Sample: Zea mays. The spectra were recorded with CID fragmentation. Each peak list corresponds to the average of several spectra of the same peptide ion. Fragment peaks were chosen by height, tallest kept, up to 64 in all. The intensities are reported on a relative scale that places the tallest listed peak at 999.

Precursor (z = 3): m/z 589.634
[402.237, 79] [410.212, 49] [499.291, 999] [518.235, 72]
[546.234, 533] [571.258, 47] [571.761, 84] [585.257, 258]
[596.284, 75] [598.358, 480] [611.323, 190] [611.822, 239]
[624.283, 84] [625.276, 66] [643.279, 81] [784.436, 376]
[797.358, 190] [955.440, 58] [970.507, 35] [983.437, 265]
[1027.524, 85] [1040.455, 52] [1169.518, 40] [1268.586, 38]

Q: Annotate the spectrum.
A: 402.237 y3 | 499.291 y4 | 518.235 a5 | 546.234 b5 | 585.257 b10^2 | 598.358 y5 | 611.323 y10^2 | 611.822 y10^2 13C | 624.283 internal PPGWW | 625.276 b6-18 | 643.279 b6 | 784.436 y6 | 797.358 b8 | 955.440 a9 | 970.507 y7 | 983.437 b9 | 1027.524 y8 | 1169.518 b10 | 1268.586 b11

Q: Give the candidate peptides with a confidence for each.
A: {"DHHGVPPGWWVPLNR": "near certain, 99%"}

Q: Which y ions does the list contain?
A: y3, y4, y5, y6, y7, y8 and y10.

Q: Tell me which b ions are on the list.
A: b5, b6, b8, b9, b10 and b11.

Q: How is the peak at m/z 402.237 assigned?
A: At m/z 402.237: y3, corresponding to the last 3 residues (LNR), charge 1+.

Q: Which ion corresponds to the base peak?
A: m/z 499.291 corresponds to y4, i.e. the last 4 residues (PLNR), charge 1+.